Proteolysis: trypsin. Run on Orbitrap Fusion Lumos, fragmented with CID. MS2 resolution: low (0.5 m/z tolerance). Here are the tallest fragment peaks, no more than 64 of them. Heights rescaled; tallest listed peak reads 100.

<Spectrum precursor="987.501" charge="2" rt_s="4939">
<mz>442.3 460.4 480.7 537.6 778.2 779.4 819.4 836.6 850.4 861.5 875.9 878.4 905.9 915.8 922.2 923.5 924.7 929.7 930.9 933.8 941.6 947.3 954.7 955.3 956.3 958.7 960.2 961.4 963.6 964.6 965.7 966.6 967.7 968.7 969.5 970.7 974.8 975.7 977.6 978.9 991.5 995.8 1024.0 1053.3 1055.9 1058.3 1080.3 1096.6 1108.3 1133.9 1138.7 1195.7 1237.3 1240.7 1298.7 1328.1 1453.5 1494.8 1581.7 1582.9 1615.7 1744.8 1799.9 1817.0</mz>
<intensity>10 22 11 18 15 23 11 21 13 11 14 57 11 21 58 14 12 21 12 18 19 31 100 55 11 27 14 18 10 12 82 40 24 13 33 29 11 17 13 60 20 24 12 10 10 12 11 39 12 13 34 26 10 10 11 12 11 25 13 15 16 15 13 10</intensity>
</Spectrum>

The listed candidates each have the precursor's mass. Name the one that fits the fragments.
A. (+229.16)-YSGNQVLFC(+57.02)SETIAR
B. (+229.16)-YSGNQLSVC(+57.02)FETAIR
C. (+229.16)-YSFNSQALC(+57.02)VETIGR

It's A: (+229.16)-YSGNQVLFC(+57.02)SETIAR. Matched b and y ions per candidate: 15 for A, 10 for B and 6 for C.

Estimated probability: 99%
Ions assigned:
y(4)+	460.4
y(7)+	836.6
y(9)+	1096.6
y(10)+	1195.7
y(13)+	1494.8
y(14)+	1581.7
b(5)+	779.4
b(6)+	878.4
b(7)+	991.5
b(8)+	1138.7
b(9)+	1298.7
b(14)+	1799.9
y(4)-H2O+	442.3
b(6)-NH3+	861.5
a(6)+	850.4
a(7)+	963.6
precursor-H2O++	978.9